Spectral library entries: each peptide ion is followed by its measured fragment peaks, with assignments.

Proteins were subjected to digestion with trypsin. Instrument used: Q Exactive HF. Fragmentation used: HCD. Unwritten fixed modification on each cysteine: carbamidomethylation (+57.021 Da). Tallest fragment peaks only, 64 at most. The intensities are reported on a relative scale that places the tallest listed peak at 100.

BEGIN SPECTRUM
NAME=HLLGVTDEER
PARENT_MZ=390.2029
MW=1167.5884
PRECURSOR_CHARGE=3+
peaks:
110.072 Th, 100 "imm. H"; 223.156 Th, 47 "a2"; 272.172 Th, 46; 175.119 Th, 46 "y1"; 548.232 Th, 45 "y4"; 433.205 Th, 37 "y3";
421.256 Th, 36 "b4"; 555.289 Th, 33; 251.151 Th, 33 "b2"; 304.162 Th, 28 "y2"; 136.076 Th, 27; 649.280 Th, 27 "y5";
129.103 Th, 22; 130.066 Th, 19; 280.141 Th, 18; 458.236 Th, 18; 175.087 Th, 16; 492.331 Th, 16 "a5";
269.132 Th, 15; 665.378 Th, 14; 502.316 Th, 14 "b5-H2O"; 120.081 Th, 14; 346.224 Th, 14 "b3-H2O"; 224.722 Th, 13;
249.160 Th, 13; 529.347 Th, 13; 261.135 Th, 13; 520.325 Th, 12 "b5"; 255.146 Th, 11; 217.082 Th, 10 "int TD";
158.093 Th, 9 "y1-NH3"; 115.087 Th, 8; 159.092 Th, 8; 501.315 Th, 7; 102.056 Th, 7 "imm. E"; 318.158 Th, 7;
110.076 Th, 7; 275.132 Th, 7; 130.087 Th, 7; 415.194 Th, 7 "y3-H2O"; 642.432 Th, 6; 302.124 Th, 6;
287.135 Th, 6 "y2-NH3"; 341.218 Th, 6; 116.071 Th, 6; 407.241 Th, 6; 185.166 Th, 6; 393.263 Th, 6 "a4";
558.840 Th, 6; 147.113 Th, 6; 290.184 Th, 5; 339.158 Th, 5; 244.166 Th, 5; 178.134 Th, 5;
155.082 Th, 5; 274.188 Th, 5; 213.161 Th, 5; 482.217 Th, 5; 189.723 Th, 5; 631.266 Th, 5 "y5-H2O";
189.087 Th, 5 "int TD-CO"; 577.403 Th, 5; 420.311 Th, 5; 357.213 Th, 5
END SPECTRUM
Estimated confidence: very high, 99%

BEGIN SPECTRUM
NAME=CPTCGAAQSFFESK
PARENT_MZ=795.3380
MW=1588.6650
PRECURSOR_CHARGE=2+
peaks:
234.144 Th, 100 "y2"; 1071.505 Th, 79 "y10"; 359.136 Th, 74 "b3"; 120.080 Th, 70 "imm. F"; 943.448 Th, 46 "y8"; 744.352 Th, 42 "y6";
258.089 Th, 41 "b2"; 1231.533 Th, 39 "y11"; 510.253 Th, 39 "y4"; 133.042 Th, 38 "a1"; 455.169 Th, 34; 129.102 Th, 33 "y1-H2O";
345.175 Th, 29 "y3-H2O"; 341.126 Th, 29 "b3-H2O"; 230.095 Th, 26 "a2"; 363.186 Th, 25 "y3"; 657.320 Th, 24 "y5"; 1332.583 Th, 24 "y12";
147.112 Th, 23 "y1"; 715.319 Th, 21 "y13 2+"; 139.086 Th, 19; 787.331 Th, 19; 130.086 Th, 19 "y1-NH3"; 241.063 Th, 19;
216.133 Th, 18 "y2-H2O"; 342.109 Th, 17; 786.332 Th, 17 "parent-H2O 2+"; 1014.478 Th, 17 "y9"; 915.338 Th, 16 "b9-H2O"; 872.412 Th, 16 "y7";
289.094 Th, 16 "int CGA"; 458.175 Th, 15; 468.151 Th, 14; 171.112 Th, 14 "int PT-CO"; 855.385 Th, 14 "y7-NH3"; 213.068 Th, 13;
647.223 Th, 13 "b6"; 199.107 Th, 11 "int PT"; 262.085 Th, 11 "int TC"; 1062.409 Th, 10 "b10-H2O"; 519.166 Th, 10 "b4"; 718.257 Th, 10 "b7";
277.117 Th, 10 "int FE"; 119.081 Th, 10; 501.156 Th, 9 "b4-H2O"; 1053.497 Th, 9 "y10-H2O"; 630.200 Th, 9; 200.102 Th, 9 "int AQ";
559.162 Th, 8; 933.353 Th, 8 "b9"; 167.081 Th, 8; 488.190 Th, 7; 376.162 Th, 7; 297.100 Th, 7;
136.075 Th, 7; 619.230 Th, 7 "a6"; 225.271 Th, 7; 228.096 Th, 6; 778.322 Th, 6; 116.016 Th, 6;
315.111 Th, 6; 1214.512 Th, 6 "y11-NH3"; 319.106 Th, 6 "int TCG"; 568.253 Th, 6
END SPECTRUM
Estimated confidence: very high, 99%

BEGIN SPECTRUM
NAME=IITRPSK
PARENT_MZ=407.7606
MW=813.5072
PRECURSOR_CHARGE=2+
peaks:
588.346 Th, 100 "y5"; 701.430 Th, 53 "y6"; 147.113 Th, 48 "y1"; 199.180 Th, 48 "a2"; 233.165 Th, 34; 130.086 Th, 23 "y1-NH3";
129.102 Th, 21 "y1-H2O"; 460.251 Th, 15; 175.119 Th, 13; 120.081 Th, 12; 292.150 Th, 12; 261.159 Th, 7;
260.197 Th, 7; 573.335 Th, 7; 227.175 Th, 6 "b2"; 351.219 Th, 6 "y6 2+"; 331.197 Th, 6 "y3"; 241.129 Th, 6;
290.146 Th, 6; 258.156 Th, 5 "int TR"; 570.336 Th, 5 "y5-H2O"; 683.420 Th, 5 "y6-H2O"; 571.319 Th, 4 "y5-NH3"; 247.144 Th, 4;
567.324 Th, 4; 371.240 Th, 4 "int ITR"; 684.404 Th, 4 "y6-NH3"; 487.298 Th, 4 "y4"; 539.330 Th, 3; 110.072 Th, 3;
136.076 Th, 3; 148.076 Th, 2; 686.424 Th, 2; 158.093 Th, 2; 248.161 Th, 2; 484.323 Th, 2 "b4";
454.241 Th, 2; 390.151 Th, 2; 668.409 Th, 2 "b6"; 269.124 Th, 2; 601.376 Th, 2; 442.241 Th, 2 "int TRPS";
309.108 Th, 2; 187.108 Th, 2; 219.149 Th, 2; 286.151 Th, 2; 544.320 Th, 1; 115.087 Th, 1;
244.129 Th, 1; 391.196 Th, 1; 313.187 Th, 1 "y3-H2O"; 112.087 Th, 1 "imm. R-NH3"; 501.229 Th, 1; 217.097 Th, 1;
555.326 Th, 1; 216.134 Th, 1 "y2-H2O"; 342.213 Th, 1 "y6-H2O 2+"; 631.266 Th, 1; 398.757 Th, 1 "parent-H2O 2+"; 234.145 Th, 1 "y2";
294.180 Th, 1; 203.103 Th, 1; 289.092 Th, 1
END SPECTRUM
Estimated confidence: very high, 99%

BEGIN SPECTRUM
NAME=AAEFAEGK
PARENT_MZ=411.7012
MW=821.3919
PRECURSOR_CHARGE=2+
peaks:
115.087 Th, 100 "a2"; 204.134 Th, 68 "y2"; 551.281 Th, 55 "y5"; 143.081 Th, 50 "b2"; 680.323 Th, 45 "y6"; 404.213 Th, 44 "y4";
129.102 Th, 32 "y1-H2O"; 315.165 Th, 28 "y3-H2O"; 333.176 Th, 28 "y3"; 662.313 Th, 24 "y6-H2O"; 147.112 Th, 24 "y1"; 201.087 Th, 22 "int AE";
751.361 Th, 19 "y7"; 173.092 Th, 17 "int AE-CO"; 120.081 Th, 17 "imm. F"; 102.055 Th, 17 "imm. E"; 231.112 Th, 16; 130.086 Th, 15 "y1-NH3";
348.154 Th, 13 "int AEF"; 186.123 Th, 11 "y2-H2O"; 330.144 Th, 11 "int AEF-H2O"; 249.123 Th, 10 "int EF-CO"; 272.123 Th, 10 "b3"; 258.144 Th, 8;
219.112 Th, 7 "int FA"; 277.117 Th, 7 "int EF"; 191.117 Th, 7 "int FA-CO"; 259.107 Th, 5 "int EF-H2O"; 285.161 Th, 5; 237.123 Th, 5;
187.107 Th, 5 "y2-NH3"; 155.081 Th, 5; 258.108 Th, 4 "int AEG"; 518.169 Th, 4; 368.192 Th, 4; 246.181 Th, 3;
635.324 Th, 3; 315.075 Th, 3; 343.070 Th, 3; 259.587 Th, 3; 386.202 Th, 3 "y4-H2O"; 419.191 Th, 3 "b4";
183.149 Th, 3; 175.119 Th, 3; 477.196 Th, 3 "int EFAE"; 546.166 Th, 3; 187.071 Th, 2 "int EG"; 141.102 Th, 2;
313.080 Th, 2; 547.161 Th, 2; 297.155 Th, 2; 244.128 Th, 2 "a3"; 533.271 Th, 2 "y5-H2O"; 341.075 Th, 2;
169.097 Th, 2; 184.060 Th, 2; 459.187 Th, 2; 675.207 Th, 2; 405.177 Th, 2 "int FAEG"; 136.076 Th, 2;
223.954 Th, 2; 227.102 Th, 2; 376.150 Th, 2; 333.198 Th, 2
END SPECTRUM
Estimated confidence: very high, 99%

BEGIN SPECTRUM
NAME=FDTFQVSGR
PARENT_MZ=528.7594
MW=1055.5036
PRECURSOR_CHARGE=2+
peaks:
120.081 Th, 100 "imm. F"; 546.298 Th, 49 "y5"; 794.415 Th, 41 "y7"; 418.240 Th, 41 "y4"; 693.367 Th, 37 "y6"; 263.102 Th, 35 "b2";
319.172 Th, 28 "y3"; 843.411 Th, 25; 235.107 Th, 23 "a2"; 909.440 Th, 23 "y8"; 221.128 Th, 19 "int TF-CO"; 675.320 Th, 19;
217.097 Th, 18; 457.252 Th, 17; 346.139 Th, 15 "b3-H2O"; 364.149 Th, 13 "b3"; 200.139 Th, 13 "int QV-CO"; 185.165 Th, 12;
422.210 Th, 12; 746.357 Th, 12; 141.102 Th, 11; 175.119 Th, 11 "y1"; 136.075 Th, 9; 232.140 Th, 9 "y2";
641.371 Th, 9; 169.097 Th, 8; 129.102 Th, 7; 830.470 Th, 7; 276.134 Th, 7 "int FQ"; 701.392 Th, 7;
191.118 Th, 6; 891.431 Th, 6 "y8-H2O"; 147.113 Th, 6; 284.197 Th, 6; 465.212 Th, 6; 228.134 Th, 6 "int QV";
158.092 Th, 5 "y1-NH3"; 130.086 Th, 5; 249.122 Th, 5 "int TF"; 302.145 Th, 5 "y3-NH3"; 229.129 Th, 5; 987.413 Th, 4;
217.082 Th, 4 "int DT"; 1015.408 Th, 4; 159.091 Th, 4; 777.390 Th, 4 "y7-NH3"; 264.647 Th, 4 "y5-H2O 2+"; 489.240 Th, 4;
625.317 Th, 4; 175.086 Th, 4; 183.113 Th, 4; 101.071 Th, 4 "imm. Q"; 493.208 Th, 4 "b4-H2O"; 224.381 Th, 3;
231.112 Th, 3 "int TF-H2O"; 377.180 Th, 3 "int TFQ"; 380.145 Th, 3; 130.065 Th, 3; 375.199 Th, 3 "int FQV"; 215.114 Th, 3 "y2-NH3";
892.421 Th, 3 "y8-NH3"; 360.196 Th, 3; 245.161 Th, 3; 171.076 Th, 3
END SPECTRUM
Estimated confidence: very high, 99%

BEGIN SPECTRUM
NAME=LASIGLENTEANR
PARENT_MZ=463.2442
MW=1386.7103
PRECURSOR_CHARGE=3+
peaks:
360.199 Th, 100 "y3"; 173.129 Th, 85 "int SI-CO"; 489.242 Th, 74 "y4"; 157.134 Th, 64 "a2"; 590.290 Th, 44 "y5"; 704.333 Th, 43 "y6";
143.118 Th, 40 "int IG-CO"; 185.129 Th, 36 "b2"; 102.055 Th, 31 "imm. E"; 175.119 Th, 30 "y1"; 687.308 Th, 30 "y6-NH3"; 815.365 Th, 27 "y7-H2O";
986.459 Th, 27 "y9-NH3"; 816.350 Th, 27 "y7-NH3"; 258.145 Th, 24 "int SIG"; 686.322 Th, 24 "y6-H2O"; 985.469 Th, 24 "y9-H2O"; 254.150 Th, 24 "b3-H2O";
833.377 Th, 19 "y7"; 1003.481 Th, 18 "y9"; 120.081 Th, 18; 201.124 Th, 16 "int SI"; 424.255 Th, 15 "b5-H2O"; 272.160 Th, 13 "b3";
289.162 Th, 13 "y2"; 353.219 Th, 12; 171.113 Th, 12 "int IG"; 329.182 Th, 12 "int ASIG"; 272.136 Th, 11 "y2-NH3"; 414.271 Th, 10 "a5";
226.082 Th, 10 "int EN-H2O"; 471.232 Th, 9 "y4-H2O"; 442.267 Th, 9 "b5"; 343.173 Th, 9 "y3-NH3"; 798.342 Th, 8; 311.172 Th, 8;
327.130 Th, 8; 284.197 Th, 7 "int IGL"; 159.077 Th, 7 "int AS"; 343.234 Th, 6; 339.240 Th, 6; 343.665 Th, 6 "y6-H2O 2+";
158.093 Th, 6 "y1-NH3"; 968.445 Th, 6; 321.154 Th, 6; 300.156 Th, 6 "int GLE"; 155.118 Th, 5; 396.261 Th, 5;
216.098 Th, 5 "int NT"; 203.103 Th, 5; 244.093 Th, 5 "int EN"; 466.304 Th, 5; 929.434 Th, 5 "y8-NH3"; 225.720 Th, 5;
255.109 Th, 5; 371.229 Th, 5 "int SIGL"; 367.234 Th, 5 "b4-H2O"; 243.134 Th, 5 "int LE"; 129.103 Th, 5; 213.087 Th, 5;
482.261 Th, 5; 130.050 Th, 5; 553.300 Th, 4; 928.447 Th, 4 "y8-H2O"
END SPECTRUM
Estimated confidence: very high, 99%